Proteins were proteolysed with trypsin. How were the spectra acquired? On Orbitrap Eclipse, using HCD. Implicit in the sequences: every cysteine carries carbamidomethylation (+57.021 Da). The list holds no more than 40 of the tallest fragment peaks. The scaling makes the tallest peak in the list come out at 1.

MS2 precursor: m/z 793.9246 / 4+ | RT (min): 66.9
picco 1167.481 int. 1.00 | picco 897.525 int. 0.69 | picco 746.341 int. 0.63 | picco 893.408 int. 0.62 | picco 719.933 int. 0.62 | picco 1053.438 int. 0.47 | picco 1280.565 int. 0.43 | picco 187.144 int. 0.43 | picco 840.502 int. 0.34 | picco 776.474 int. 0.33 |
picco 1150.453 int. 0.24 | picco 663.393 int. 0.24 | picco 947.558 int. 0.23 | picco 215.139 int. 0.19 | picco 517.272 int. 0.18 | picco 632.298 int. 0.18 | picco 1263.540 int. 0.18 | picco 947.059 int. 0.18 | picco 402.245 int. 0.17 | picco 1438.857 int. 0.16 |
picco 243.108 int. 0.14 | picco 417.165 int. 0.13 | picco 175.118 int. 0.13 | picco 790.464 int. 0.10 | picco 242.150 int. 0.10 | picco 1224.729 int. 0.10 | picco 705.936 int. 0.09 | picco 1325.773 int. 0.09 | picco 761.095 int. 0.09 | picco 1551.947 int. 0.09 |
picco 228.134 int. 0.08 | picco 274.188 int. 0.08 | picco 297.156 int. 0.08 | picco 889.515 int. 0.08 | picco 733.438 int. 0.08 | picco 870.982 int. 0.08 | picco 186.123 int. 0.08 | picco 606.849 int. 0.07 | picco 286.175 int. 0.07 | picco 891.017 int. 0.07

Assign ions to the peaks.
y1 +R (175.12), y2 +V (274.19), y3 +Q (402.25), y4 +D (517.27), y5 +D (632.30), y6 +N (746.34), y7 +F (893.41), y8 +C (1053.44), y9 +N (1167.48), y10 +L (1280.57), b2 +TI (215.14), b3 +A (286.18), b11^2 (606.85), b12 +L (1325.77), b12^2 (663.39), b13 +I (1438.86), b13^2 (719.93), b14 +I (1551.95), b14^2 (776.47), b15^2 +Q (840.50), b16^2 +N (897.53), b17^2 +V (947.06), y9-NH3 (1150.45), y10-NH3 (1263.54), a2 (187.14), internal LN (228.13), internal IQ (242.15), internal QN (243.11), b17^2+i (947.56)

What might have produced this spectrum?
TIAETAKIREVLIIQNVLNCFNDDQVR, probability 0.99

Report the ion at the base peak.
The peak at m/z 1167.481 belongs to y9, i.e. the last 9 residues (NCFNDDQVR), charge 1+.